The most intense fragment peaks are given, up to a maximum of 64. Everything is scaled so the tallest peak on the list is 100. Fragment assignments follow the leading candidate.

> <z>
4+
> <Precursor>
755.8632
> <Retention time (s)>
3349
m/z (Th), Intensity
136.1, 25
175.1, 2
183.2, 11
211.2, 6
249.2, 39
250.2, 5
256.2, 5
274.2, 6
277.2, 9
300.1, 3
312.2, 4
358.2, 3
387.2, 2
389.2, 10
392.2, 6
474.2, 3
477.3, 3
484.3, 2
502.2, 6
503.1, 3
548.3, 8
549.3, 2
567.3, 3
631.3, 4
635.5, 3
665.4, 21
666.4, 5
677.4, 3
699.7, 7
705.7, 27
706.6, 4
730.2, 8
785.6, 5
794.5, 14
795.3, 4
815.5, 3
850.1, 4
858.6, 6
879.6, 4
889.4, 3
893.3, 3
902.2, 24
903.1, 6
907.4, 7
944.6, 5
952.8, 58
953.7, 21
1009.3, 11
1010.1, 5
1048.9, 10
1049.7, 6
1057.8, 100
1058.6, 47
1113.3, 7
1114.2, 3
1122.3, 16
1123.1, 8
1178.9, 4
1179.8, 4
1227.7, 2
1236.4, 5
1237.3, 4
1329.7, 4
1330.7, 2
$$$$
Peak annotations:
- 477.3: y3
- 548.3: y4
- 677.4: y5
- 1329.7: y10
- 794.5: y12++
- 858.6: y13++
- 902.2: y14++
- 952.8: y15++
- 1009.3: y16++
- 1057.8: y17++
- 705.7: y17+++
- 1122.3: y18++
- 277.2: b2
- 392.2: b3
- 907.4: b8
- 889.4: b8-H2O
- 249.2: a2
- 665.4: b6 or y10++
- 1048.9: y17-H2O++ or y17-NH3++
- 136.1: Y immonium
- 549.3: y4 iso1
- 1330.7: y10 iso1
Candidate: YIDSADLEPITSQEEPVRYHEAW(ox)QK
Match probability: 70%
Lower-ranked matches: n/a
Neutral mass: 3019.424 Da

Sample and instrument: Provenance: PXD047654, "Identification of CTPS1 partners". Sample species: Homo sapiens. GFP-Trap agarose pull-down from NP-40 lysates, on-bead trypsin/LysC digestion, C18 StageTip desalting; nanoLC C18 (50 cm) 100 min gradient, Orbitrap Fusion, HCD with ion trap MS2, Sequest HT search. Proteolysis was carried out with trypsin. MS instrument: Orbitrap Fusion | fragmentation: HCD. Fragment m/z values are accurate only to about 0.5.